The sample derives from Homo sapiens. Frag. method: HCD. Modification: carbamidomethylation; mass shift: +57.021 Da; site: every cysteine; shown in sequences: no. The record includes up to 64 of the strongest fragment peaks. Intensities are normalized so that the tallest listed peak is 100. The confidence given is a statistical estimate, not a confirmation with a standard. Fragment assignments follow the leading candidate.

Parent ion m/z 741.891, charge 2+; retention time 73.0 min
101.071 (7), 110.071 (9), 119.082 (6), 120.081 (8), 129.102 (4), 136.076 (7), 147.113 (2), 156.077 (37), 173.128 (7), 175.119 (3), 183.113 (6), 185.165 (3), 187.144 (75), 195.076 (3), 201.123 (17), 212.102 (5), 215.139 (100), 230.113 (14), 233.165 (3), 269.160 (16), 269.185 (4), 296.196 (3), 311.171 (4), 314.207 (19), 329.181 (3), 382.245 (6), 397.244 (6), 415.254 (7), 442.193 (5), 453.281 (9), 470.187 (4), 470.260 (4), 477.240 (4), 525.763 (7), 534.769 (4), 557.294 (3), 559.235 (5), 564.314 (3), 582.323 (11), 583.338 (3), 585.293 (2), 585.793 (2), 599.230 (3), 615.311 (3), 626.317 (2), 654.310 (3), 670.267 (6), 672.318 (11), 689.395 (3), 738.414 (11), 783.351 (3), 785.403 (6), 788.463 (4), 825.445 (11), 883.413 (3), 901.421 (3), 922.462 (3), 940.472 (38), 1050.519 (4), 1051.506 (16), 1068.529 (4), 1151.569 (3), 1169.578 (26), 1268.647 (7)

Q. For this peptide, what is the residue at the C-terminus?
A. Histidine, H.

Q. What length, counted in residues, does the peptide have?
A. Residues: 14.

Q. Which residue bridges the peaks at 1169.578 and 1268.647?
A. A gap of 99.069 fits valine (V), residue mass 99.068.

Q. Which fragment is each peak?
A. b2 (215.139) | a2 (187.144) | y9 (940.472) | y1 (156.077) | y11 (1169.578) | b3 (314.207) | internal VT (201.123) | y10-NH3 (1051.506) | y2 (269.160) | internal TQ (230.113) | y8 (825.445) | y7 (738.414) | y5 (582.323) | imm. H (110.071) | y4 (453.281) | y12 (1268.647) | internal VT-CO (173.128) | b4 (415.254) | y10-H2O(2+) (525.763) | imm. Q (101.071) | internal VT-H2O (183.113) | y3 (382.245) | b4-H2O (397.244) | internal TQ-H2O (212.102) | y10 (1068.529) | y10-H2O (1050.519) | internal VTQ-H2O (311.171) | y10(2+) (534.769) | internal VTQ (329.181) | y11-H2O (1151.569) | y9-H2O (922.462) | y5-H2O (564.314) | b3-H2O (296.196) | y11(2+) M+1 (585.793) | y11(2+) (585.293) | y12-NH3(2+) (626.317)

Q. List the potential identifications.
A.
1) TLVTQN[Deamidated]SGVEALIH (0.99)

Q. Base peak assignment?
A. Assignment for m/z 215.139: b2, i.e. the first 2 residues (TL), charge 1+.

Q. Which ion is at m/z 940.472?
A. m/z 940.472, ion y9, the last 9 residues (NSGVEALIH), charge 1+.

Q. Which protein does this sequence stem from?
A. Junction plakoglobin (JUP, P14923), residues 427 to 440.

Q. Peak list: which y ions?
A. y1, y2, y3, y4, y5, y7, y8, y9, y10, y11 and y12.